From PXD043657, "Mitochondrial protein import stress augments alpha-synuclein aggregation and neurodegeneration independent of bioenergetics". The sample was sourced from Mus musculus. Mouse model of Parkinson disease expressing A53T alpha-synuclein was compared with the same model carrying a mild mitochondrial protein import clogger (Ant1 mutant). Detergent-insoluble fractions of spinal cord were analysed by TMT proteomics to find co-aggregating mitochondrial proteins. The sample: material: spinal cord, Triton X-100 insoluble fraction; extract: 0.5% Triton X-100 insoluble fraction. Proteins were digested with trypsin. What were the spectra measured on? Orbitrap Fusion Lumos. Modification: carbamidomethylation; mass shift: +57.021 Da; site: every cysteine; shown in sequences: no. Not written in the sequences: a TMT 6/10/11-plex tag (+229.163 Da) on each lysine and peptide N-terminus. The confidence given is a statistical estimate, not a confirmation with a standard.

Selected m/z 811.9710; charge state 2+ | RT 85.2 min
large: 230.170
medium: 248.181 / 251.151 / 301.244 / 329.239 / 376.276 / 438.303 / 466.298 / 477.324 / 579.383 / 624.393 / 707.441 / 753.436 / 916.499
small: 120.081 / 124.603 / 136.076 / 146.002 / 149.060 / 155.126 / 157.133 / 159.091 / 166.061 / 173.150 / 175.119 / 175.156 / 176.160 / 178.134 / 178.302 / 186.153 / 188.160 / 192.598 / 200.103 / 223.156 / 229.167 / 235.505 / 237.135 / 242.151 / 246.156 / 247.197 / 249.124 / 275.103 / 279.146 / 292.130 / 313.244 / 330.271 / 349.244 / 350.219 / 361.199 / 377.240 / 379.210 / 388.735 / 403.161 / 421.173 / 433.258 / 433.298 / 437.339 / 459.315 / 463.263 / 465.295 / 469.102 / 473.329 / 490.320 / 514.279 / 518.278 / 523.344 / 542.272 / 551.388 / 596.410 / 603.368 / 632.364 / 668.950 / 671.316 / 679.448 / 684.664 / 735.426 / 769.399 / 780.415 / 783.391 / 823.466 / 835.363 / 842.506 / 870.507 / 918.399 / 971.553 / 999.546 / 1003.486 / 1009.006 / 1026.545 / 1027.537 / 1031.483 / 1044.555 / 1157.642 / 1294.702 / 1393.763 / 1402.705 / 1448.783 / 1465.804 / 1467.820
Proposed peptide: VHLQYEFTK
Est. probability: 99%
Alternatives: -
Modifications: only the fixed ones; Formula: C71[13C]8H121N15[15N]2O19; Calculated monoisotopic mass: 1621.9234 Da; Share of listed intensity explained: 70%; Cleavages seen: 8 of 8; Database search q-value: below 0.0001
Fragment assignments: [(376.276, "y1"), (477.324, "y2"), (624.393, "y3"), (753.436, "y4"), (916.499, "y5"), (1044.555, "y6"), (1157.642, "y7"), (1294.702, "y8"), (329.239, "b1"), (466.298, "b2"), (579.383, "b3"), (707.441, "b4"), (870.507, "b5"), (999.546, "b6"), (459.315, "y2-18"), (735.426, "y4-18"), (1026.545, "y6-18"), (1027.537, "y6-17"), (301.244, "a1"), (438.303, "a2"), (551.388, "a3"), (679.448, "a4"), (842.506, "a5"), (971.553, "a6"), (223.156, "int(HL-28)"), (242.151, "int(LQ)"), (249.124, "int(FT)"), (251.151, "int(HL)"), (292.130, "int(QY)"), (379.210, "int(HLQ)"), (403.161, "int(QYE-18)"), (421.173, "int(QYE)"), (542.272, "int(HLQY)"), (120.081, "immonium F"), (136.076, "immonium Y"), (230.170, "intact tag")]